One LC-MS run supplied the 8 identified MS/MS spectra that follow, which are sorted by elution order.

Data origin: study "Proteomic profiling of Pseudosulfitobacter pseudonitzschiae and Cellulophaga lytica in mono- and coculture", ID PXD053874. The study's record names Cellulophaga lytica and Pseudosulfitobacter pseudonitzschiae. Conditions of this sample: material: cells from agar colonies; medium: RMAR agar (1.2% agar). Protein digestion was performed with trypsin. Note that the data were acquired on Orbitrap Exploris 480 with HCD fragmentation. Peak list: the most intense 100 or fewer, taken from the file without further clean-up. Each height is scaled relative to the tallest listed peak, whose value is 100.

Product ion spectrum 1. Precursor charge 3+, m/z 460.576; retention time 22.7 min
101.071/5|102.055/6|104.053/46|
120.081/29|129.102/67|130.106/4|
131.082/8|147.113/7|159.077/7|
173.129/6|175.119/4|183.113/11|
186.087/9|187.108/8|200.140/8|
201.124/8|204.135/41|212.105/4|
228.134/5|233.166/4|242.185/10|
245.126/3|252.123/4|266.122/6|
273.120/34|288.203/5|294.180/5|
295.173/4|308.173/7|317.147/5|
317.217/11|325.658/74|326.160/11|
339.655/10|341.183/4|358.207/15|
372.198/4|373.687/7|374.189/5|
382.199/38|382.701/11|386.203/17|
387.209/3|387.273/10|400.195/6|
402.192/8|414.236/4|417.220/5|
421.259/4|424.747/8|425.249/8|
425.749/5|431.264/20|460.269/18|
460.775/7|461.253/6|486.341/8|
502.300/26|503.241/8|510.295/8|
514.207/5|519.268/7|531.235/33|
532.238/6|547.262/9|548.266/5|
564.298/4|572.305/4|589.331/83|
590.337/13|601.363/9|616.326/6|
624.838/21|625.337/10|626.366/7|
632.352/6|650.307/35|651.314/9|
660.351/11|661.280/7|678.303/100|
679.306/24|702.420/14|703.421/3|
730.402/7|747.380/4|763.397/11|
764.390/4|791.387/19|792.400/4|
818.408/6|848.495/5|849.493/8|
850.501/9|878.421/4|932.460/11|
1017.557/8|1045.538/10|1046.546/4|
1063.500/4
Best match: MNREFLSANIKG [firm]
Peak identities:
imm(E)	102.055
imm(M)	104.053
imm(F)	120.081
SA-28 internal	131.082
SA internal	159.077
LS-28 internal	173.129
LS-18 internal	183.113
AN internal	186.087
y2-17	187.108
NI-28 internal	200.140
LS internal	201.124
y2	204.135
NI internal	228.134
IK internal	242.185
b4^2	266.122
SAN internal	273.120
y6^2	295.173
y3	317.217
b5^2	339.655
LSAN internal	386.203
LSAN internal iso1	387.209
NRE internal	400.195
b3	402.192
y4-17	414.236
y4	431.264
y5	502.300
a4	503.241
b4-17	514.207
b4	531.235
b4 iso1	532.238
NREF internal	547.262
NREF internal iso1	548.266
y6-17	572.305
y6	589.331
y6 iso1	590.337
y11-17^2	616.326
y11^2	624.838
y11^2 iso1	625.337
a5	650.307
a5 iso1	651.314
b5-17	661.280
b5	678.303
b5 iso1	679.306
y7	702.420
y7 iso1	703.421
a6	763.397
b6	791.387
y8	849.493
b7	878.421
b9	1063.500

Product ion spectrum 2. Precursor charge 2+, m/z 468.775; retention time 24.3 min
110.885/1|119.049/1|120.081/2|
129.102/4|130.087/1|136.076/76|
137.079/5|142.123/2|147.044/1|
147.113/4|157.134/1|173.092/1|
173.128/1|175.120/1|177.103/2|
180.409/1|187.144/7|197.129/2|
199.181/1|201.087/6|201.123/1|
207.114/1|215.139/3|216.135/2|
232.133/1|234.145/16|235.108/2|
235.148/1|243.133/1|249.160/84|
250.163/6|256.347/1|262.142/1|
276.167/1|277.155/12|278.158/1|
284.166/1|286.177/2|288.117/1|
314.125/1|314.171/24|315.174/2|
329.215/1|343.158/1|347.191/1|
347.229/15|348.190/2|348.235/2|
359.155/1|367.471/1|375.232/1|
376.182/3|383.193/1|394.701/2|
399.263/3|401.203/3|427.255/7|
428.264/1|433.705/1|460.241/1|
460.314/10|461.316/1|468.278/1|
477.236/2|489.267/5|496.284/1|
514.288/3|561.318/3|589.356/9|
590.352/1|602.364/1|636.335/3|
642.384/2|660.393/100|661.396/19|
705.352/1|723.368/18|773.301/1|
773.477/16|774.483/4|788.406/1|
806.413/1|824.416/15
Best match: YIAEIISK [firm]
Peak identities:
y1-18	129.102
y1-17	130.087
imm(Y)	136.076
imm(Y) iso1	137.079
y1	147.113
AE-28 internal	173.092
IS-28 internal	173.128
AE internal	201.087
IS internal	201.123
y2-18	216.135
y2	234.145
y2 iso1	235.148
EI internal	243.133
a2	249.160
a2 iso1	250.163
b2	277.155
b2 iso1	278.158
y5-18^2	286.177
IAE internal	314.171
IAE internal iso1	315.174
y3	347.229
b3	348.190
y3 iso1	348.235
IAEI internal	427.255
y4	460.314
y4 iso1	461.316
b4	477.236
y5	589.356
y6-18	642.384
y6	660.393
y6 iso1	661.396
y7	773.477
y7 iso1	774.483
Likely co-fragmented peptide: ITSFLNDK (2+, m/z 469.25): b2 215.139, y2 262.142, y3 376.182, y4 489.267, y5 636.335, y6 723.368, y7 824.416

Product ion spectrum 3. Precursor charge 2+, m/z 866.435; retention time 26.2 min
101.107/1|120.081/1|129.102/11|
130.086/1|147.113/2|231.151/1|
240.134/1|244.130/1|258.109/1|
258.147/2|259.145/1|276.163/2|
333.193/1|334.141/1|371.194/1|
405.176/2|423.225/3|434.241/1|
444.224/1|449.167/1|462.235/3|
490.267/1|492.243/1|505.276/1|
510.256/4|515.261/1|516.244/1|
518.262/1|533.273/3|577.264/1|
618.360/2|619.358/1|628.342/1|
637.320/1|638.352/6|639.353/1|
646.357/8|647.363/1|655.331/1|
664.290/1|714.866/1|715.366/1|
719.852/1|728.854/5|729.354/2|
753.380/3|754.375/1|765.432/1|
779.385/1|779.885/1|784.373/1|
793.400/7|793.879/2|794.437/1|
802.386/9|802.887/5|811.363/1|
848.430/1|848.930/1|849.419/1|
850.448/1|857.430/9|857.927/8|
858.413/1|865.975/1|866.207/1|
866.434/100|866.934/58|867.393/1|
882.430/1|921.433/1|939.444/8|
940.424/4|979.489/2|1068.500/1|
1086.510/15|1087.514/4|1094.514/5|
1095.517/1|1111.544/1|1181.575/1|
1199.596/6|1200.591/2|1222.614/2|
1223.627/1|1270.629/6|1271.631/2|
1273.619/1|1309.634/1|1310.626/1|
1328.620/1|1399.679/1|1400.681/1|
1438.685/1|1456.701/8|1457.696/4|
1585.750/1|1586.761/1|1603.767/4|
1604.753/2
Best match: KFGEAIFGEDKSFEK [firm]
Peak identities:
a1	101.107
imm(F)	120.081
y1-18	129.102
y1-17	130.086
y1	147.113
DK internal	244.130
GEA internal	258.109
y2-18	258.147
b2-17	259.145
b3	333.193
FGE internal	334.141
GEAI internal	371.194
FGEA internal	405.176
y3	423.225
a4	434.241
b4-18	444.224
FGED internal	449.167
b4	462.235
y4-18	492.243
a5	505.276
y4	510.256
b5-18	515.261
b5-17	516.244
b5	533.273
a6	618.360
a6 iso1	619.358
b6-18	628.342
y5	638.352
y5 iso1	639.353
b6	646.357
b6 iso1	647.363
b12^2	655.331
b13-18^2	719.852
b13^2	728.854
b13^2 iso1	729.354
y6	753.380
b14-18^2	784.373
y14-17^2	793.879
y14^2	802.386
y14^2 iso1	802.887
b8	850.448
precursor-18^2	857.430
precursor-18^2 iso1	857.927
precursor^2	866.434
precursor^2 iso1	866.934
y7	882.430
y8-18	921.433
y8	939.444
b9	979.489
y9-18	1068.500
y9	1086.510
y9 iso1	1087.514
b10	1094.514
b10 iso1	1095.517
y10-18	1181.575
y10	1199.596
y10 iso1	1200.591
b11	1222.614
b11 iso1	1223.627
y11	1270.629
y11 iso1	1271.631
b12	1309.634
b12 iso1	1310.626
y12	1399.679
y12 iso1	1400.681
b13	1456.701
b13 iso1	1457.696
b14	1585.750
b14 iso1	1586.761
y14	1603.767

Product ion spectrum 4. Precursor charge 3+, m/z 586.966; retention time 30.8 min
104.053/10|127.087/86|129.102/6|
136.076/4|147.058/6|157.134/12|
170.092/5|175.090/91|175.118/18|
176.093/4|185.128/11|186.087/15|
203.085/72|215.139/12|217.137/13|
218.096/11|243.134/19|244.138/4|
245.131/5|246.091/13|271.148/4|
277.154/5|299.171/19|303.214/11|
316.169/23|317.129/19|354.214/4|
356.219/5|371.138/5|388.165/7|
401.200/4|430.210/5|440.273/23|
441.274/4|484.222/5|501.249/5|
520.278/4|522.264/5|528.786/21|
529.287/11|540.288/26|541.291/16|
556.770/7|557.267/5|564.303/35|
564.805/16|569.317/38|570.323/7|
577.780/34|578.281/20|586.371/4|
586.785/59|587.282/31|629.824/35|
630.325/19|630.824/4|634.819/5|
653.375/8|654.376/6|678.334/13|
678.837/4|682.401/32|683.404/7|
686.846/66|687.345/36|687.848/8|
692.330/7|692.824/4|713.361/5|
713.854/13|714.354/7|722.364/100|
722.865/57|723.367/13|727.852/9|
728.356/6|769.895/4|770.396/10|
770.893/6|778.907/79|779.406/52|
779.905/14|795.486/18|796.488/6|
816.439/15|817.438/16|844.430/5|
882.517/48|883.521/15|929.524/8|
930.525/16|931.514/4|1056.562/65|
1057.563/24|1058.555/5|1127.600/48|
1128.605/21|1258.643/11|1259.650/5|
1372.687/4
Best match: AMLANMAC[+71.0371]SLIEHKR [good]
Peak identities:
imm(M)	104.053
LA-28 internal	157.134
a2	175.090
y1	175.118
a2 iso1	176.093
LA internal	185.128
AN internal	186.087
b2	203.085
IE-28 internal	215.139
ML-28 internal	217.137
NM-28 internal	218.096
IE internal	243.134
IE internal iso1	244.138
ML internal	245.131
NM internal	246.091
LAN internal	299.171
y2	303.214
b3	316.169
ANM internal	317.129
LIE internal	356.219
ANMA internal	388.165
MLAN internal	430.210
y3	440.273
y3 iso1	441.274
b5-17	484.222
b5	501.249
y8^2	528.786
y8^2 iso1	529.287
y9^2	564.303
y9^2 iso1	564.805
y4	569.317
y4 iso1	570.323
y10^2	629.824
y10^2 iso1	630.325
y10^2 iso2	630.824
y11-17^2	678.334
y11-17^2 iso1	678.837
y5	682.401
y5 iso1	683.404
y11^2	686.846
y11^2 iso1	687.345
y11^2 iso2	687.848
y12-18^2	713.361
y12-17^2	713.854
y12-17^2 iso1	714.354
y12^2	722.364
y12^2 iso1	722.865
y12^2 iso2	723.367
y13-18^2	769.895
y13-17^2	770.396
y13-17^2 iso1	770.893
y13^2	778.907
y13^2 iso1	779.406
y13^2 iso2	779.905
y6	795.486
y6 iso1	796.488
y14^2	844.430
y7	882.517
y7 iso1	883.521
y8	1056.562
y8 iso1	1057.563
y9	1127.600
y9 iso1	1128.605
y10	1258.643
y10 iso1	1259.650
y11	1372.687

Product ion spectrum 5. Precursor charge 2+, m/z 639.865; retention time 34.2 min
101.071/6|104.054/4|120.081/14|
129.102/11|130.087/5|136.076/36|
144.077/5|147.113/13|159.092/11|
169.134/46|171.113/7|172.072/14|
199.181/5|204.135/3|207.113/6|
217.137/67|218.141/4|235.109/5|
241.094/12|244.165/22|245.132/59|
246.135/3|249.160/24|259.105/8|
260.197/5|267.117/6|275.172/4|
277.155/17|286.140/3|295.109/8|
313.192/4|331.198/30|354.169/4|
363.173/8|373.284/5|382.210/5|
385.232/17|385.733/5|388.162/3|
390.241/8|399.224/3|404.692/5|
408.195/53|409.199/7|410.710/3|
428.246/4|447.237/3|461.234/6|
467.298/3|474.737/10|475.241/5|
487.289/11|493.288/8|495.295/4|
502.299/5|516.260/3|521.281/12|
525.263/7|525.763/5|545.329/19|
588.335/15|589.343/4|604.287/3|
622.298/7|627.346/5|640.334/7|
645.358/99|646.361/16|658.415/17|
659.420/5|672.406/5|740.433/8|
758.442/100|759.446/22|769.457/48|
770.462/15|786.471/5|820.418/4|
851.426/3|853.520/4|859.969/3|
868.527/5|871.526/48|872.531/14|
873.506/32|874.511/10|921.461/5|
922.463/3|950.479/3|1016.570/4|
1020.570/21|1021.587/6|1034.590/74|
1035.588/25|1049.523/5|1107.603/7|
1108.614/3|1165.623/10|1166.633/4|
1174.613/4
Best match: LMYLLGTGVSPK [firm]
Peak identities:
imm(M)	104.054
y1-18	129.102
y1-17	130.087
imm(Y)	136.076
y1	147.113
LG internal	171.113
a2	217.137
a2 iso1	218.141
y2	244.165
b2	245.132
b2 iso1	246.135
YL-28 internal	249.160
MY-28 internal	267.117
YL internal	277.155
MY internal	295.109
y3	331.198
YLL internal	390.241
b3	408.195
b3 iso1	409.199
y5	487.289
a4	493.288
b4	521.281
y6	588.335
y6 iso1	589.343
y7-18	627.346
y7	645.358
y7 iso1	646.361
y8-18	740.433
y8	758.442
y8 iso1	759.446
y9-18	853.520
y9	871.526
y9 iso1	872.531
y10-18	1016.570
y10	1034.590
y10 iso1	1035.588
y11	1165.623
y11 iso1	1166.633
Likely co-fragmented peptide: TPGGTAHWLQVPGINIAGK (3+, m/z 639.69): y2 204.135, y3 275.172, y5 502.299, b7 622.298, y7 672.406, y8 769.457, y9 868.527, b9 921.461, b10 1049.523

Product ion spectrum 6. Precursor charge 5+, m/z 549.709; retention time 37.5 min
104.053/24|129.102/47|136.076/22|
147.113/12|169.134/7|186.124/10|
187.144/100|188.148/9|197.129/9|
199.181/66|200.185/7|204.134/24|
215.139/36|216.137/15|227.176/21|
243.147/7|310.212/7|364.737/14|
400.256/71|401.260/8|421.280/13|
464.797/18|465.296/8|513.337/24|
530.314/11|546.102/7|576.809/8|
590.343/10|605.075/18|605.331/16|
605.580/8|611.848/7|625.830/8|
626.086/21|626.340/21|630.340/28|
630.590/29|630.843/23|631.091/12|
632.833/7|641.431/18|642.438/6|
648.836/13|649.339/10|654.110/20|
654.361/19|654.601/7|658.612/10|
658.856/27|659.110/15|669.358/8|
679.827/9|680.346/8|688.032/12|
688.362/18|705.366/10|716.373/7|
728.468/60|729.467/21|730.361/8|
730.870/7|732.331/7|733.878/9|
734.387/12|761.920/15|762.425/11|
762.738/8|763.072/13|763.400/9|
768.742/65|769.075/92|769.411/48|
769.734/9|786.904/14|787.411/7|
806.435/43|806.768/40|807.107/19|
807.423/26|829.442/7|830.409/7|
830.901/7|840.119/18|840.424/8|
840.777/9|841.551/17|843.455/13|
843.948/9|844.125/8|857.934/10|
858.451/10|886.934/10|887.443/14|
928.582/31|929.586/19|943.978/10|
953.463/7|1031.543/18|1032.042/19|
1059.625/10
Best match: ILTLGGKPLHTFEDYMSISKLPVGK [firm]
Peak identities:
imm(M)	104.053
y1-18	129.102
imm(Y)	136.076
y1	147.113
PV-28 internal	169.134
y2-18	186.124
LT-28 internal	187.144
LT-28 internal iso1	188.148
PV internal	197.129
a2	199.181
a2 iso1	200.185
y2	204.134
LT internal	215.139
b2	227.176
GGK internal	243.147
b3-18	310.212
y7^2	364.737
y4	400.256
y4 iso1	401.260
y8^2	421.280
y9^2	464.797
y9^2 iso1	465.296
y5	513.337
y10^2	530.314
precursor-18^5	546.102
y11^2	611.848
y6	641.431
y6 iso1	642.438
y12^2	669.358
y18^3	688.032
y18^3 iso1	688.362
y7	728.468
y7 iso1	729.467
y13^2	733.878
b14^2	761.920
b14^2 iso1	762.425
y21^3	768.742
y21^3 iso1	769.075
y21^3 iso2	769.411
y22^3	806.435
y22^3 iso1	806.768
y22^3 iso2	807.107
y14^2	807.423
y23^3	840.119
y8	841.551
b15^2	843.455
y15^2	857.934
y9	928.582
y9 iso1	929.586
b17-17^2	943.978
y18^2	1031.543
y18^2 iso1	1032.042
y10	1059.625

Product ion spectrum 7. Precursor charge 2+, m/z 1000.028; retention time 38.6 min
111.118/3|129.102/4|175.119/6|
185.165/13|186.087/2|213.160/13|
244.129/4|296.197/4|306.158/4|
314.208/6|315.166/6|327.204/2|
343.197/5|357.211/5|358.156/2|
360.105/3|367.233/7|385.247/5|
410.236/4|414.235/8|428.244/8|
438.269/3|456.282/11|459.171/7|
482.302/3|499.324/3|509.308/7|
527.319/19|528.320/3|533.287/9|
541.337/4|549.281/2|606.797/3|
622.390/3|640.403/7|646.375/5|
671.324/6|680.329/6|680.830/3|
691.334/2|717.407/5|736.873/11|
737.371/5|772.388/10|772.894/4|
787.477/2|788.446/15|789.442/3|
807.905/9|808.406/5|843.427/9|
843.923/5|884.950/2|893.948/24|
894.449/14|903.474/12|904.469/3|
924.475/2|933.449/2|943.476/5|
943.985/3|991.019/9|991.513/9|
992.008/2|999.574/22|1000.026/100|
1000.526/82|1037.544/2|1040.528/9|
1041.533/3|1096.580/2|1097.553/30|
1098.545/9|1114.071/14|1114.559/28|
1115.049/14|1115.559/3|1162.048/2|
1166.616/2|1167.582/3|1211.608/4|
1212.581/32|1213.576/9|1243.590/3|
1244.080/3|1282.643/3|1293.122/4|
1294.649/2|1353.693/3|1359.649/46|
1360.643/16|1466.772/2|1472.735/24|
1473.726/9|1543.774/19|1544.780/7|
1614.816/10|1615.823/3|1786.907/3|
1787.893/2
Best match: IVTAAALFDGHDAAINIMR [firm]
Peak identities:
y1	175.119
a2	185.165
b2	213.160
TAA internal	244.129
b3-18	296.197
y2	306.158
b3	314.208
TAAA internal	315.166
AAAL internal	327.204
VTAA internal	343.197
b4-18	367.233
b4	385.247
b5-18	438.269
b5	456.282
a6	499.324
b6-18	509.308
b6	527.319
b6 iso1	528.320
y4	533.287
y10^2	549.281
y11^2	606.797
b7-18	622.390
b7	640.403
y5	646.375
y12-18^2	671.324
y12^2	680.329
y12^2 iso1	680.830
y6	717.407
y13^2	736.873
y13^2 iso1	737.371
y14^2	772.388
y14^2 iso1	772.894
b8	787.477
y7	788.446
y15^2	807.905
y15^2 iso1	808.406
y16^2	843.427
y16^2 iso1	843.923
y17-18^2	884.950
y17^2	893.948
y17^2 iso1	894.449
y8	903.474
y18^2	943.476
y18^2 iso1	943.985
precursor-18^2	991.019
precursor-18^2 iso1	991.513
precursor-18^2 iso2	992.008
precursor^2	1000.026
precursor^2 iso1	1000.526
y9	1040.528
y9 iso1	1041.533
b11	1096.580
y10	1097.553
b12	1211.608
y11	1212.581
y11 iso1	1213.576
b13	1282.643
b14	1353.693
y12	1359.649
y12 iso1	1360.643
b15	1466.772
y13	1472.735
y13 iso1	1473.726
y14	1543.774
y14 iso1	1544.780
y15	1614.816
y15 iso1	1615.823
y17	1786.907

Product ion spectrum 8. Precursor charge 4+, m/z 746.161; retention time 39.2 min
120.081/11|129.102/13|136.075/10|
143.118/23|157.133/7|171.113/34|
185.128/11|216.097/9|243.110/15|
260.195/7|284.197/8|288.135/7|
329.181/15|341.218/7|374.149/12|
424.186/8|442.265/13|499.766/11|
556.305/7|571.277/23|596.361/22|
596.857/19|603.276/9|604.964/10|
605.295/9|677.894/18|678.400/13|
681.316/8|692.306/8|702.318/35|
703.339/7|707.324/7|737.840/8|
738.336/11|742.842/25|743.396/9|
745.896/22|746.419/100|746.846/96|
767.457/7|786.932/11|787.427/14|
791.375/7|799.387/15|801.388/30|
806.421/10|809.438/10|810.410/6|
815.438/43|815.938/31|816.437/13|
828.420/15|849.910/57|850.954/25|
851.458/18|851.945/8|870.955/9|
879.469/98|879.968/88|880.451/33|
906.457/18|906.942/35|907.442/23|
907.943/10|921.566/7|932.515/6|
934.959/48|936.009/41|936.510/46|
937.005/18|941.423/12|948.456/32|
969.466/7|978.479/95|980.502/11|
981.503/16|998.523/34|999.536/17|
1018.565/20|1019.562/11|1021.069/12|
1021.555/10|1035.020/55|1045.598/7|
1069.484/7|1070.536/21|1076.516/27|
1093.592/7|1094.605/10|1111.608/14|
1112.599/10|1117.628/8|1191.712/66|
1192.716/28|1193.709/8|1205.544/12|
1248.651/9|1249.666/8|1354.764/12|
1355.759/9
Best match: LASAVSNAGGLGIIGAGSMYPDVLKEHILK [firm]
Peak identities:
y1-18	129.102
imm(Y)	136.075
a2	157.133
b2	185.128
AGS internal	216.097
NAG internal	243.110
y2	260.195
LGI internal	284.197
ASAV internal	329.181
GLGI internal	341.218
b5	442.265
y10^2	596.361
y10^2 iso1	596.857
y11^2	677.894
y11^2 iso1	678.400
y12^2	743.396
y13^2	786.932
y13^2 iso1	787.427
y14-18^2	806.421
b10-18	810.410
y14^2	815.438
y14^2 iso1	815.938
y14^2 iso2	816.437
b10	828.420
y15^2	850.954
y15^2 iso1	851.458
y16-17^2	870.955
y16^2	879.469
y16^2 iso1	879.968
y17^2	936.009
y17^2 iso1	936.510
y17^2 iso2	937.005
b12-18	980.502
b12-17	981.503
b12	998.523
y19^2	1021.069
b13-18	1093.592
b13-17	1094.605
b13	1111.608
y10	1191.712
y10 iso1	1192.716
y10 iso2	1193.709
y11	1354.764
y11 iso1	1355.759